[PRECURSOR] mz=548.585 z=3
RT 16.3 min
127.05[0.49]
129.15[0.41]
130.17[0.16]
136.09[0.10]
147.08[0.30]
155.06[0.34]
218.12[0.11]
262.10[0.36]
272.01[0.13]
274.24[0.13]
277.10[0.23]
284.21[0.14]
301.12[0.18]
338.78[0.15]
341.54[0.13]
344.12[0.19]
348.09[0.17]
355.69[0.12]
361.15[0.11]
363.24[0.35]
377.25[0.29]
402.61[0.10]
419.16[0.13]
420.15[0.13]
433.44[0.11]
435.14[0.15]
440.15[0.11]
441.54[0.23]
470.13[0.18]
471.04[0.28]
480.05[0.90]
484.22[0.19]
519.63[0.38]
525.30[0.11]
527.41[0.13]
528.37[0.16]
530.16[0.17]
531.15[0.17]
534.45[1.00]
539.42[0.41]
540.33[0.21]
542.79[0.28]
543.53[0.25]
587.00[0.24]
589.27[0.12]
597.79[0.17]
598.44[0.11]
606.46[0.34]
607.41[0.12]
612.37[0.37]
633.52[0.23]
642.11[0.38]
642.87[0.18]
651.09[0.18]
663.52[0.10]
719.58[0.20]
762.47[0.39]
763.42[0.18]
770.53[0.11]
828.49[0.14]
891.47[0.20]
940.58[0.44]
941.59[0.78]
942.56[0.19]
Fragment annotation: 129.15 [y1-H2O]; 136.09 [Y immonium]; 147.08 [y1]; 262.10 [y2]; 344.12 [b2]; 361.15 [y3]; 377.25 [b6^2]; 470.13 [b8^2]; 480.05 [y14^3]; 519.63 [b9^2 or y5]; 542.79 [prec-H2O^3]; 543.53 [y11^2]; 587.00 [y12^2]; 606.46 [y6]; 607.41 [y6 isotope]; 633.52 [b12-H2O^2]; 642.11 [b12^2 or y13-H2O^2]; 651.09 [y13^2]; 719.58 [y14^2]; 762.47 [y8]; 763.42 [y8 isotope]; 891.47 [y9]
Peptide call: [+43.0058]-YHQSGHEGVSSAVDK [likely, 70%]; other [unlikely, 30%]

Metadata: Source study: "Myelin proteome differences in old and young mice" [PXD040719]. The biological material was derived from Mus musculus. The sample: strain: C57BL/6J; material: sciatic nerve myelin fraction (pooled nerves); extract: myelin isolated by sucrose gradient ultracentrifugation. Proteins were cut into peptides with trypsin. Note that the data were acquired on Orbitrap Fusion Lumos with HCD fragmentation. Fragments were measured at unit resolution, so match them within 0.5 m/z.